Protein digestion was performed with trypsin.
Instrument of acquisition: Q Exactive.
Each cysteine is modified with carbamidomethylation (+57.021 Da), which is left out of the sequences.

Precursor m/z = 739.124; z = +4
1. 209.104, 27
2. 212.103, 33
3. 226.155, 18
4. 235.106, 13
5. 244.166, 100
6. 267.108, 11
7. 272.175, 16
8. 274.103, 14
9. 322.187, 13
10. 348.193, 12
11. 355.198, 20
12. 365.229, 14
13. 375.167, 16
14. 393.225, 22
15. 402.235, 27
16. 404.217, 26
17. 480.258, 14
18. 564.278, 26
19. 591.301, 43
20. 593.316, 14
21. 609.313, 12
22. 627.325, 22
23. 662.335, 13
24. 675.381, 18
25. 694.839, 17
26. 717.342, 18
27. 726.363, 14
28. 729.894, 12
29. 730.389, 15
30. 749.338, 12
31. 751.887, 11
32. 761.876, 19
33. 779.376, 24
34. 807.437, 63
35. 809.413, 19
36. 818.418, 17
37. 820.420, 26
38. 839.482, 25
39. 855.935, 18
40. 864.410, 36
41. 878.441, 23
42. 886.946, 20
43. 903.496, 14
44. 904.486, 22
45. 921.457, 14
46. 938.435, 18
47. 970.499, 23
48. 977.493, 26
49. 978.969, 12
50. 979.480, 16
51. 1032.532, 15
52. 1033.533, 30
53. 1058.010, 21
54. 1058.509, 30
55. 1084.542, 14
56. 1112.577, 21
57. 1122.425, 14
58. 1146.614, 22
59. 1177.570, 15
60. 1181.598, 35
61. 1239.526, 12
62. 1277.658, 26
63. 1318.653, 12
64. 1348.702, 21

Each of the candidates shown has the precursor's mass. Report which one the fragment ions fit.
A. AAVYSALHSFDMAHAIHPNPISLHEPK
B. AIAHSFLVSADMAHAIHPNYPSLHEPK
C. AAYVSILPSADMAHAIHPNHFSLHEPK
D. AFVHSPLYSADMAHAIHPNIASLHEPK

B, that is, AIAHSFLVSADMAHAIHPNYPSLHEPK.

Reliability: very high
Labelled peaks: 244.166 -> y2; 807.437 -> y7; 404.217 -> y7(2+); 970.499 -> y8; 1084.542 -> y9; 1181.598 -> y10; 591.301 -> y10(2+); 1318.653 -> y11; 751.887 -> y13(2+); 820.420 -> y14(2+); 855.935 -> y15(2+); 921.457 -> y16(2+); 978.969 -> y17(2+); 1058.010 -> y19(2+); 393.225 -> b4; 480.258 -> b5; 627.325 -> b6; 839.482 -> b8; 1112.577 -> b11; 726.363 -> b14(2+); 761.876 -> b15(2+); 818.418 -> b16(2+); 886.946 -> b17(2+); 226.155 -> y2-18; 355.198 -> y3-18; 609.313 -> b6-18; 809.413 -> b16-18(2+); 365.229 -> a4; 209.104 -> int AH; 212.103 -> int PN; 235.106 -> int SF; 267.108 -> int HE; 274.103 -> int SAD; 322.187 -> int IAH; 348.193 -> int SFL; 375.167 -> int PNY; 564.278 -> int PSLHE; 979.480 -> y17(2+) 13C; 1058.509 -> y19(2+) 13C